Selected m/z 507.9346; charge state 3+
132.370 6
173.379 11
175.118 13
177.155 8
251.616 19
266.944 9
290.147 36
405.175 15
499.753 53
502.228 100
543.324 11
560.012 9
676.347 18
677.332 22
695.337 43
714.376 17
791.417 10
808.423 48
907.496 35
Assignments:
* 502.228 = y_4
* 808.423 = b_7
* 695.337 = b_6
* 290.147 = y_2
* 907.496 = b_8
* 677.332 = b_6-18
* 251.616 = y_4^2
* 714.376 = y_6
* 405.175 = y_3
* 175.118 = y_1
Putative peptide: EHVDTLIVIPN[Deamidated]DR [99%]
Formula: C66H108N18O23
Calculated monoisotopic mass: 1520.7835 Da
Precursor mass error: -1.0 ppm
Explained intensity: 72%
Cleavages seen: 7 of 12
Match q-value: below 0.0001
Source protein: Cell division protein FtsZ (ftsZ, A0A0D8FTN2)
Residues: 153-165
Species: Ferrimicrobium acidiphilum
Measured neutral mass: 1520.782 Da
Order not fixed by the main ion series: E1-L6

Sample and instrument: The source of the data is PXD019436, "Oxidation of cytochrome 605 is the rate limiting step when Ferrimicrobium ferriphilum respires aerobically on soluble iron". The sample under study is from Ferrimicrobium acidiphilum DSM 19497. Proteolytic enzyme: trypsin. Setup: Orbitrap Fusion, HCD.